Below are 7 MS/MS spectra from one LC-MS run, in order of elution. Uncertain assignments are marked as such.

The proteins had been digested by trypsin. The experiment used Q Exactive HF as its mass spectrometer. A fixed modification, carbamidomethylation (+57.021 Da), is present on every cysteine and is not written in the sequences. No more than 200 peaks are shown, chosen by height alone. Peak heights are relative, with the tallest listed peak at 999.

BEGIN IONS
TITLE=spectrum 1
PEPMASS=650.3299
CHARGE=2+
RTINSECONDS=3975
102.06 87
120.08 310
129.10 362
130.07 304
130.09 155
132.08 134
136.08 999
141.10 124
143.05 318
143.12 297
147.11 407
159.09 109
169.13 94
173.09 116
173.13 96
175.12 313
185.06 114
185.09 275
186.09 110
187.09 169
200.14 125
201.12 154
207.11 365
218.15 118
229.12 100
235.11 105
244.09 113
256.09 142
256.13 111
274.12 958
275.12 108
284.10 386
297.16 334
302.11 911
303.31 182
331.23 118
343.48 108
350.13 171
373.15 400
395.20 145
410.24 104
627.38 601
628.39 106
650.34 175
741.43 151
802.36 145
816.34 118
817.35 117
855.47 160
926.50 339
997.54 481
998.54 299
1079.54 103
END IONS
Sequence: DWAANNPAQLAK at M+1, almost certain
Cleavages seen: 8 of 11
Peak annotations: 129.10 -> y1-H2O+; 130.09 -> y1-NH3+; 147.11 -> y1+; 159.09 -> W immonium; 186.09 -> int AN; 200.14 -> y2-H2O+; 201.12 -> y2-NH3+; 218.15 -> y2+; 274.12 -> a2+; 275.12 -> a2+ isotope; 284.10 -> b2-H2O+; 297.16 -> int PAQ; 302.11 -> b2+; 331.23 -> y3+; 373.15 -> b3+; 410.24 -> int PAQL; 627.38 -> y6+; 628.39 -> y6+ isotope; 741.43 -> y7+; 855.47 -> y8+; 926.50 -> y9+; 997.54 -> y10+; 998.54 -> y10+ isotope

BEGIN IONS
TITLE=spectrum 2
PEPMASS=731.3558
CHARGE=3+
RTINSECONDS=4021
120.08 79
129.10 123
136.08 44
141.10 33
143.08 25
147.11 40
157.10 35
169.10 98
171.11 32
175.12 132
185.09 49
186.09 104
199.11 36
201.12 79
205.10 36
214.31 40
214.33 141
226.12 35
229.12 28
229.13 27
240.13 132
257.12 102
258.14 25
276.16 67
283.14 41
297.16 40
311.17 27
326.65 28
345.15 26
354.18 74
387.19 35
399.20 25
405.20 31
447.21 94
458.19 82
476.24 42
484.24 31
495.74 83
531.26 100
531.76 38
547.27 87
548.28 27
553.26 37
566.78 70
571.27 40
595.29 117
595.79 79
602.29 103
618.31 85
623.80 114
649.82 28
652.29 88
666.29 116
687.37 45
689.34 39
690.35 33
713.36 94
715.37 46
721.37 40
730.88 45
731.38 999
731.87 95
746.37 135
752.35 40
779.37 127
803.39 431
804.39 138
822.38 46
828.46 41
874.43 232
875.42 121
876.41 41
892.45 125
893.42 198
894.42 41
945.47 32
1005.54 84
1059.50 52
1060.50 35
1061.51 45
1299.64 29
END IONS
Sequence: FGVSAAAM[Oxidation]AAPAAGGAAGGAAAAEEK at M+1, almost certain
Cleavages seen: 15 of 25
Peak annotations: 120.08 -> F immonium; 129.10 -> y1-H2O+; 147.11 -> y1+; 186.09 -> int AGG; 205.10 -> b2+; 240.13 -> int AAP; 257.12 -> int AAGG; 258.14 -> y2-H2O+; 276.16 -> y2+; 297.16 -> int PAAG; 311.17 -> int AAPA; 354.18 -> int PAAGG; 387.19 -> y3-H2O+; 405.20 -> y3+; 476.24 -> y4+; 547.27 -> y5+; 548.28 -> y5+ isotope; 618.31 -> y6+; 649.82 -> y16++; 689.34 -> y7+; 690.35 -> y7+ isotope; 746.37 -> y8+; 803.39 -> y9+; 804.39 -> y9+ isotope; 822.38 -> b9+; 874.43 -> y10+; 875.42 -> y10+ isotope; 893.42 -> b10+; 894.42 -> b10+ isotope; 1059.50 -> y13+; 1060.50 -> y13+ isotope; 1061.51 -> b12+

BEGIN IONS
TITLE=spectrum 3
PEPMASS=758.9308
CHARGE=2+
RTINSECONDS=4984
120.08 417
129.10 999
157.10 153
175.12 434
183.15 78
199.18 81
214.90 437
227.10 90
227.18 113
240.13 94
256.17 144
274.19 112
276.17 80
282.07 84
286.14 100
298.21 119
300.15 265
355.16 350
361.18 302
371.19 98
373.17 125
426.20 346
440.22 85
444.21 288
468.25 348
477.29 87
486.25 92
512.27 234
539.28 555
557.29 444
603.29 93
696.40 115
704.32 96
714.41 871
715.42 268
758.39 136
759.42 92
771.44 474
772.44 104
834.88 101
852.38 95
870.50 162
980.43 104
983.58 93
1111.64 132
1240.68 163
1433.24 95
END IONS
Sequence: FKEQIVPVEIASR at M+1, almost certain
Cleavages seen: 6 of 12
Peak annotations: 120.08 -> F immonium; 175.12 -> y1+; 276.17 -> b2+; 371.19 -> int EQI; 557.29 -> y5-H2O+; 771.44 -> y7+; 772.44 -> y7+ isotope; 870.50 -> y8+; 983.58 -> y9+; 1111.64 -> y10+; 1240.68 -> y11+

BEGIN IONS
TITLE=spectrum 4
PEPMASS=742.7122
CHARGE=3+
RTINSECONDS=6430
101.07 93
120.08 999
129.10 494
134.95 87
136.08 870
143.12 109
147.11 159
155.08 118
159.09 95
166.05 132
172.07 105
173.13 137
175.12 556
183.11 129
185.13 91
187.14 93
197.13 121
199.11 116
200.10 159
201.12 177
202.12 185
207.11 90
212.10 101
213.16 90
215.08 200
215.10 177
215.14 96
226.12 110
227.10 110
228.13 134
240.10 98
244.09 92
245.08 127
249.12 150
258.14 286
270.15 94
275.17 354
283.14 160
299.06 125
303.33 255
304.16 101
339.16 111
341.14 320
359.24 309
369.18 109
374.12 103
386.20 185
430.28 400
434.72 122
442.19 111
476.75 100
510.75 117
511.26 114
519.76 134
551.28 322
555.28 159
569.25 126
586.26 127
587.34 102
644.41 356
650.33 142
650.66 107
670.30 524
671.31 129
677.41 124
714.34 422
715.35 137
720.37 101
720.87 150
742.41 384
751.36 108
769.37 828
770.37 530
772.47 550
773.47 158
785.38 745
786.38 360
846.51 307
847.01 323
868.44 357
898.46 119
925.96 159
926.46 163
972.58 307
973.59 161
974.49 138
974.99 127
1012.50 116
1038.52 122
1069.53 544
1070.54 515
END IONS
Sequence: TPAGDIDVVTSVGNLAYFEQK at M+2, almost certain
Cleavages seen: 15 of 20
Peak annotations: 101.07 -> Q immonium; 120.08 -> F immonium; 129.10 -> y1-H2O+; 136.08 -> Y immonium; 147.11 -> y1+; 172.07 -> int GN; 173.13 -> int VT-CO; 183.11 -> int VT-H2O; 185.13 -> int LA; 199.11 -> b2+; 201.12 -> int VT; 226.12 -> int PAG; 228.13 -> int NL; 244.09 -> int AGD; 258.14 -> y2-NH3+; 270.15 -> b3+; 275.17 -> y2+; 341.14 -> int PAGD; 386.20 -> y3-H2O+; 442.19 -> b5+; 551.28 -> y4+; 555.28 -> b6+; 569.25 -> int PAGDID; 670.30 -> b7+; 671.31 -> b7+ isotope; 714.34 -> y5+; 715.35 -> y5+ isotope; 751.36 -> b8-H2O+; 769.37 -> b8+; 770.37 -> b8+ isotope; 785.38 -> y6+; 786.38 -> y6+ isotope; 868.44 -> b9+; 898.46 -> y7+; 1012.50 -> y8+; 1038.52 -> b11-H2O+; 1069.53 -> y9+; 1070.54 -> y9+ isotope

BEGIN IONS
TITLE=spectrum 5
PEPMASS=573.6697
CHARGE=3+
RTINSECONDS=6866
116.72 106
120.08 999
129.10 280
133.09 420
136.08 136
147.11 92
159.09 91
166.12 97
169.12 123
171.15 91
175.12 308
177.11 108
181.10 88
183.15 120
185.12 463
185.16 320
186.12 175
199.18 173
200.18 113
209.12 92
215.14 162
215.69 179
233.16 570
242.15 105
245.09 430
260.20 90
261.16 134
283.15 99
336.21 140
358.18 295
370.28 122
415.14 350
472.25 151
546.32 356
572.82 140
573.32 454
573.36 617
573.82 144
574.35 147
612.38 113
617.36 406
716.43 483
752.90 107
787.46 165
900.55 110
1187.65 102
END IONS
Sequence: FLTLVPM[Oxidation]LAVAGSLAAK at M+1, highly likely
Cleavages seen: 7 of 16
Peak annotations: 120.08 -> F immonium; 129.10 -> y1-H2O+; 147.11 -> y1+; 233.16 -> a2+; 242.15 -> int AVA; 261.16 -> b2+; 358.18 -> int PM[Oxidation]L; 546.32 -> y6+; 617.36 -> y7+; 716.43 -> y8+; 787.46 -> y9+; 900.55 -> y10+

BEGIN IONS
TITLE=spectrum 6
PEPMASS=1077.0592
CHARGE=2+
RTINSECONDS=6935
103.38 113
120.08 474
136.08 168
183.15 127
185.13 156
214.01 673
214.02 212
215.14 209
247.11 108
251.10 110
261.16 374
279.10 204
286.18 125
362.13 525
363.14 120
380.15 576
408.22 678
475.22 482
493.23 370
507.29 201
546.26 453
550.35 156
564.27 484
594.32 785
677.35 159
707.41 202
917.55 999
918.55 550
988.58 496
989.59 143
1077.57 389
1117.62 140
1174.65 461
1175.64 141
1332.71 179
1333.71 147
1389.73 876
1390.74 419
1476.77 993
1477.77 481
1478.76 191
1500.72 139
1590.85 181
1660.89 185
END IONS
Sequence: no reliable match

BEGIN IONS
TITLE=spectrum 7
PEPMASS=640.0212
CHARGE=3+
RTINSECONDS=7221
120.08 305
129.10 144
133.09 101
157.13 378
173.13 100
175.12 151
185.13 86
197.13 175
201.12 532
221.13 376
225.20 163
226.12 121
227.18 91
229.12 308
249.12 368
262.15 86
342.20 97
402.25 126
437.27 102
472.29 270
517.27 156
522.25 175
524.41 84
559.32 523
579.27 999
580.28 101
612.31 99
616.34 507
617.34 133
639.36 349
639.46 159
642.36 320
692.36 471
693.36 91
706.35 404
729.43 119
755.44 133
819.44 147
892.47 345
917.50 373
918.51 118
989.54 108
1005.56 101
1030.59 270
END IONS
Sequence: EVLLAQLCGLLM[Oxidation]SPISR at M+2, almost certain
Cleavages seen: 9 of 16
Peak annotations: 175.12 -> y1+; 201.12 -> a2+; 229.12 -> b2+; 262.15 -> y2+; 342.20 -> b3+; 437.27 -> b4-H2O+; 472.29 -> y4+; 559.32 -> y5+; 642.36 -> y6-CH4SO+; 706.35 -> y6+; 755.44 -> y7-CH4SO+; 819.44 -> y7+; 989.54 -> y9+